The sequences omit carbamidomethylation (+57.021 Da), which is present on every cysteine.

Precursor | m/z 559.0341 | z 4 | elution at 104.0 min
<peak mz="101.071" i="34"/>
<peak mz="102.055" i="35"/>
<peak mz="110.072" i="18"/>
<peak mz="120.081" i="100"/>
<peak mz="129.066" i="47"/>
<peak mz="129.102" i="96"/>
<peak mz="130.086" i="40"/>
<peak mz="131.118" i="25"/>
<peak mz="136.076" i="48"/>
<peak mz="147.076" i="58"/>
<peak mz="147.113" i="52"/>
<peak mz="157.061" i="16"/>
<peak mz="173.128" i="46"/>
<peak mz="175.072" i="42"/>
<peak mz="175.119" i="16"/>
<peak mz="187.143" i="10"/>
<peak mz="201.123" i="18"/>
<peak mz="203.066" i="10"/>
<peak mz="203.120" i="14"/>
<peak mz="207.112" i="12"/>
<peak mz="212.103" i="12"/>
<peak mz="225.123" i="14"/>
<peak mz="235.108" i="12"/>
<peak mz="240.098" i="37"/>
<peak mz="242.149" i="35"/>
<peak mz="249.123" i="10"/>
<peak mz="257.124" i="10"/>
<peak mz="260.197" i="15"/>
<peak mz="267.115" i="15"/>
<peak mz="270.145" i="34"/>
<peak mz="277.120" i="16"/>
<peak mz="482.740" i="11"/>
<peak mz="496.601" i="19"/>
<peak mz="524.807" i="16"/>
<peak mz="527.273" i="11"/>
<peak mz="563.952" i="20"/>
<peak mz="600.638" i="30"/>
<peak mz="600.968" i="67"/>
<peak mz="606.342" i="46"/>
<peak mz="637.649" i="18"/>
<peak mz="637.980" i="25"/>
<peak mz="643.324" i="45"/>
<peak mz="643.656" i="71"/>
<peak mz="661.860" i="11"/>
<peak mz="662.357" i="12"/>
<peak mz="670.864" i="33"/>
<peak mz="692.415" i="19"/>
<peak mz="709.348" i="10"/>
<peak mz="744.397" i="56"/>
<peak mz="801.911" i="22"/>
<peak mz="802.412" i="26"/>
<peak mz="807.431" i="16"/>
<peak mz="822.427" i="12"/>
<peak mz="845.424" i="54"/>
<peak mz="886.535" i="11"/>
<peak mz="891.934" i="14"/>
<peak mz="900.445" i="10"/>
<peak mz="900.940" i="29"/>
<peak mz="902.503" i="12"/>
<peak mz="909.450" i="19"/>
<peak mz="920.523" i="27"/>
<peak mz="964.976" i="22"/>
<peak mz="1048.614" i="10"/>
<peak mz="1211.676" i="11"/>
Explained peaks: 147.11 y1+; 260.20 y2+; 807.43 y6+; 920.52 y7+; 1048.61 y8+; 524.81 y8++; 1211.68 y9+; 606.34 y9++; 670.86 y10++; 744.40 y11++; 496.60 y11+++; 801.91 y12++; 845.42 y13++; 563.95 y13+++; 909.45 y14++; 175.07 b2+; 129.10 y1-H2O+; 130.09 y1-NH3+; 902.50 y7-H2O+; 661.86 y10-H2O++; 662.36 y10-NH3++; 900.45 y14-H2O++; 900.94 y14-NH3++; 964.98 y15-NH3++; 157.06 b2-H2O+; 270.15 b3-H2O+; 147.08 a2+; 173.13 int. SL-CO; 201.12 int. SL; 203.07 int. SD; 242.15 int. LQ; 249.12 int. FE-CO; 257.12 int. QQ; 277.12 int. FE; 101.07 Imm-Q; 102.06 Imm-E; 120.08 Imm-F; 136.08 Imm-Y; 802.41 y12++ isotope
Match: SSLQQSDFEYKLDREFLK, firm, 99%
Modified residues: none
Share of listed intensity explained: 67%
Cleavages seen: 12 of 17
Species: Mus musculus
Measured neutral mass: 2232.107 Da
Order taken from the database: L3-Q4, D13-F16

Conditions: The analysed material came from Mus musculus. Conditions of this sample: genotype: wild type; material: skeletal muscle; extract: integral membrane fraction (carbonate-extracted); time: adult. Proteolysis was carried out with trypsin.